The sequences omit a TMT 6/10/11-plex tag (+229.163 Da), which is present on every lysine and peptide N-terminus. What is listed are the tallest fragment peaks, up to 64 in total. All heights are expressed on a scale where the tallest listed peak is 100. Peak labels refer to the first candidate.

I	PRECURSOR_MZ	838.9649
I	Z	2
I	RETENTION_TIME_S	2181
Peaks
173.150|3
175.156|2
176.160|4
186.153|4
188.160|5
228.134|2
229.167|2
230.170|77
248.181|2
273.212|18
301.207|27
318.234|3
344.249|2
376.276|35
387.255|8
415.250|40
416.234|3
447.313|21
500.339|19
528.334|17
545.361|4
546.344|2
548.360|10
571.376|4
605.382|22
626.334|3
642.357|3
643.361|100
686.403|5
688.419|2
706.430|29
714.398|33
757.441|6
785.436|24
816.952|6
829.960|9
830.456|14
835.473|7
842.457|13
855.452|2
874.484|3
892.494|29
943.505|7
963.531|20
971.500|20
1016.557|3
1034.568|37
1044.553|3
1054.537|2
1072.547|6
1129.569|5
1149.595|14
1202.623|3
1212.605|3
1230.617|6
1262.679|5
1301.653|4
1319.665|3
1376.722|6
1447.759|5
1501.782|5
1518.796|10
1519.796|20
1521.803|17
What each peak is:
643.361,b4
230.170,tag ion
415.250,b2
1034.568,y9
376.276,y1
714.398,b5
892.494,y7
706.430,y5
301.207,b1
785.436,b6
605.382,y4
447.313,y2
971.500,b8
963.531,y8
500.339,a3
273.212,a1
528.334,b3
830.456,p-NH3(2+)
1149.595,y10
842.457,b7
548.360,y3
829.960,p-H2O(2+)
387.255,a2
835.473,y6
943.505,a8
1376.722,y12
1072.547,b9
757.441,a6
1230.617,b11
1262.679,y11
1129.569,b10
686.403,a5
1301.653,b12
1016.557,y9-H2O
626.334,b4-NH3
1202.623,a11
874.484,y7-H2O
1044.553,a9
1212.605,b11-H2O
688.419,y5-H2O
1054.537,b9-H2O
228.134,internal NL
Assignment: ANLDAAGETGTAK (prob. 99%)
Mass error: +0.4 ppm | Cleavages seen: 12 of 12 | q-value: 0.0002 | Protein: Fas-associated factor (Faf2, O77047) | Observed mass: 1675.915 Da | Order not fixed by the main ion series: none

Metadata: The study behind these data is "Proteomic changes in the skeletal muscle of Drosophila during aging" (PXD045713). Organism(s): Drosophila melanogaster. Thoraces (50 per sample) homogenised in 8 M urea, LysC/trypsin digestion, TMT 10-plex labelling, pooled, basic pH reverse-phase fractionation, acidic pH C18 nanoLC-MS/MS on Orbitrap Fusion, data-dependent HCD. Conditions of this sample: run type: fraction series; strain: w1118; material: thorax (skeletal muscle), male; mixed conditions: age 1 week and 8 weeks; fraction: 9. Digestion was done with trypsin. Fragmentation was carried out by HCD, with Orbitrap Fusion as the instrument.